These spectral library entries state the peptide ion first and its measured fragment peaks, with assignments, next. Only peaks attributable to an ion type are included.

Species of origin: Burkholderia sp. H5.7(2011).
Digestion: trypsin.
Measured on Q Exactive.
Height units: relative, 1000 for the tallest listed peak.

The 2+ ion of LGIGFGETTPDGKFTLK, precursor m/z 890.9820
129.102  358 y1-H2O
143.118  115 a2
147.113  296 y1
171.112  117 b2
228.135  246 internal GIG
260.196  218 y2
300.157  408 internal TTP
313.225  67 a4
341.217  198 b4
361.240  88 y3
375.202  283 internal GIGF
398.204  202 internal PDGK
508.311  114 y4
647.339  113 y12 2+
693.426  426 y6
720.870  90 y13 2+
749.388  352 y14 2+
805.915  80 y15 2+
806.412  95 y15 2+ isotope
834.424  80 y16 2+
881.958  76 precursor-H2O 2+
882.449  295 precursor-NH3 2+
905.508  1000 y8
1006.549  345 y9
1107.610  584 y10
1236.640  111 y11
1293.659  627 y12
1440.722  91 y13
1497.760  231 y14
1498.751  255 y14 isotope
Confidence: almost certain